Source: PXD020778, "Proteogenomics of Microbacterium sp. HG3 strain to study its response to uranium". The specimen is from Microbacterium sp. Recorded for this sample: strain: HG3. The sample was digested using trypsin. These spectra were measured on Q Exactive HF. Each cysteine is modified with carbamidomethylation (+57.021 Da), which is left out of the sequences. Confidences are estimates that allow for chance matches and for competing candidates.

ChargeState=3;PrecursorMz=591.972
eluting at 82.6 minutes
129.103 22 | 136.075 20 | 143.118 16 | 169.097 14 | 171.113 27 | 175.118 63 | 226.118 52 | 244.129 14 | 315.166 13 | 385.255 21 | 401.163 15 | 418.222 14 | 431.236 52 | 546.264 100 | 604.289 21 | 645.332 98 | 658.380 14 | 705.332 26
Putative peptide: GSVAVDDIATTVVDAANR, probability 90%
Modified residues: none | Explained intensity: 72% | Backbone bonds with an ion: 6 of 17 | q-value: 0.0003 | Observed mass: 1772.894 Da | Residues the ladder does not order: G1-V3, V5-V12, A15-N17
Peak assignments: y5+ 546.26; y6+ 645.33; y1+ 175.12; y4+ 431.24; b3-H2O+ 226.12; VA internal 171.11; VA-CO internal 143.12; b3+ 244.13; b4+ 315.17